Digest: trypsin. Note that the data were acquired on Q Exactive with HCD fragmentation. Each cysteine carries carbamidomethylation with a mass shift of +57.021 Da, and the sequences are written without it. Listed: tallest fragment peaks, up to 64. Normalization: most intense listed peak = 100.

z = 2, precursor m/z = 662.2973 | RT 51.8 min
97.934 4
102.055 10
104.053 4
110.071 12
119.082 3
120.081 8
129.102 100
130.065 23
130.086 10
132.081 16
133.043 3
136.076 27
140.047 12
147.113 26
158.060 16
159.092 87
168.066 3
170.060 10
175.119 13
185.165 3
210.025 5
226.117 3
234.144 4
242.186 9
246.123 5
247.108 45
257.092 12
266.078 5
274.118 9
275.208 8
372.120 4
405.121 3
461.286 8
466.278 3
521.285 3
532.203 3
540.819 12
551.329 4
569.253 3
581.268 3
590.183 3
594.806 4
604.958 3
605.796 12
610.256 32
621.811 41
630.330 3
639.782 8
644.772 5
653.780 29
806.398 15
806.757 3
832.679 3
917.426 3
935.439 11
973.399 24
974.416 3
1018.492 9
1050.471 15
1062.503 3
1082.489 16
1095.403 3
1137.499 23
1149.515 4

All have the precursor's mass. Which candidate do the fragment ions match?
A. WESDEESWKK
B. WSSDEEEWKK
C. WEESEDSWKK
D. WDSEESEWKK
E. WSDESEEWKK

E

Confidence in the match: 99%
Interpreted peaks: 102.055: imm E; 129.102: y1-H2O; 130.086: y1-NH3; 147.113: y1; 159.092: imm W; 246.123: a2; 274.118: b2; 275.208: y2; 461.286: y3; 532.203: SEEW internal; 569.253: y9++; 653.780: p-NH3++; 806.398: y6; 917.426: y7-H2O; 935.439: y7; 1050.471: y8; 1137.499: y9